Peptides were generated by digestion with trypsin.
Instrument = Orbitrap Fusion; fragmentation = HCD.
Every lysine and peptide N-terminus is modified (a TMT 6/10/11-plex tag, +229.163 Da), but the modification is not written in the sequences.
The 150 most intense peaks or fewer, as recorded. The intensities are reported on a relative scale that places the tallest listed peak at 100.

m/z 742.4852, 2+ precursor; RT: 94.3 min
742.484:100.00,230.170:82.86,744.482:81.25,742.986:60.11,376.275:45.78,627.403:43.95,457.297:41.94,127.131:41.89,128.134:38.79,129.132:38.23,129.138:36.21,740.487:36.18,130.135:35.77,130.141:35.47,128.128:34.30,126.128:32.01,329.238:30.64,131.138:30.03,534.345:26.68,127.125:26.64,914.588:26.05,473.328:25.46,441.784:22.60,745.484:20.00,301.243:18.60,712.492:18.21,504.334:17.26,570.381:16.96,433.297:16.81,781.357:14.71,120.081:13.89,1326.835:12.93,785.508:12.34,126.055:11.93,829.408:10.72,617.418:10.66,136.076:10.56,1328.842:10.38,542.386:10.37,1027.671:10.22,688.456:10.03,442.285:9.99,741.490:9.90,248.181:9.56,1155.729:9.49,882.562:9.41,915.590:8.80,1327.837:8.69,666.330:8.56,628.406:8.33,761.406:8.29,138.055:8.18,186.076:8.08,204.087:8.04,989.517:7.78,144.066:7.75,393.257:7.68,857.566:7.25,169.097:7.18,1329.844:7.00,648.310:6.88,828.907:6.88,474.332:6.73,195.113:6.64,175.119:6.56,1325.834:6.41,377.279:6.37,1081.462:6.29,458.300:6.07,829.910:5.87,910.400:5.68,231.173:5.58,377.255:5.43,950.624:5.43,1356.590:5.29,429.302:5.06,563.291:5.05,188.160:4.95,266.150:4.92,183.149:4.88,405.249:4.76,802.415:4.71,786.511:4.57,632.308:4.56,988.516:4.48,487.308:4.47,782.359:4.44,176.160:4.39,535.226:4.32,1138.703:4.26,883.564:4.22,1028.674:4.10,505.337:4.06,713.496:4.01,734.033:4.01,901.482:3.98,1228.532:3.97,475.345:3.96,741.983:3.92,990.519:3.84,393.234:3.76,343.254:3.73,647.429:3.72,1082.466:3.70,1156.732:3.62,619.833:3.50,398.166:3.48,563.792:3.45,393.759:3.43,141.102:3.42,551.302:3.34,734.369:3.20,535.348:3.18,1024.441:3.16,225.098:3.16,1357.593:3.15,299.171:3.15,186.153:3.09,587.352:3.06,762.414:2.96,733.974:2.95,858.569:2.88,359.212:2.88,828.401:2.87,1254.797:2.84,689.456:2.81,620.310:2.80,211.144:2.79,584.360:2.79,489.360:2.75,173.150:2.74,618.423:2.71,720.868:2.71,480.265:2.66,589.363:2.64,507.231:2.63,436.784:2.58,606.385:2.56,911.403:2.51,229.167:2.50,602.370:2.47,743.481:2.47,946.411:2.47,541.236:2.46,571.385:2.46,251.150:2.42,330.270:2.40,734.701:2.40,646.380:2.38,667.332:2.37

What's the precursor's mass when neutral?
Computed: 1482.956 Da. Method: (m/z − 1.00728) × 2.

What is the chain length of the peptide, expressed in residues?
Number of residues: 10.

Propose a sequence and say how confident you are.
VQIGLPITGK
Assignment confidence: firm, 99%
Runners-up: none found

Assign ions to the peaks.
126.128	reporter
127.125	reporter
127.131	reporter
128.128	reporter
128.134	reporter
129.132	reporter
129.138	reporter
130.135	reporter
130.141	reporter
131.138	reporter
183.149	internal LP-CO
211.144	internal LP
230.170	intact tag
231.173	intact tag 13C
299.171	internal QIG
301.243	a1+
329.238	b1+
376.275	y1+
377.279	y1+ 13C
429.302	a2+
433.297	y2+
457.297	b2+
458.300	b2+ 13C
534.345	y3+
535.348	y3+ 13C
542.386	a3+
570.381	b3+
571.385	b3+ 13C
627.403	b4+
628.406	b4+ 13C
647.429	y4+
712.492	a5+
713.496	a5+ 13C
733.974	p-NH3++
740.487	b5+
741.490	b5+ 13C
742.484	p++
742.986	p++ 13C
743.481	p++ 13C2
744.482	y5+
745.484	y5+ 13C
857.566	y6+
858.569	y6+ 13C
914.588	y7+
915.590	y7+ 13C
950.624	b7+
1027.671	y8+
1028.674	y8+ 13C
1138.703	y9-NH3+
1155.729	y9+
1156.732	y9+ 13C

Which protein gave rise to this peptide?
GEO08318p1 (nkt, Q8SX06), residues 37 to 46.

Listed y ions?
y1, y2, y3, y4, y5, y6, y7, y8 and y9.

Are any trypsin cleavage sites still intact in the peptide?
The peptide contains none.

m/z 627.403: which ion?
Ion b4+ is the peak at m/z 627.403: the first 4 residues (VQIG), charge 1+.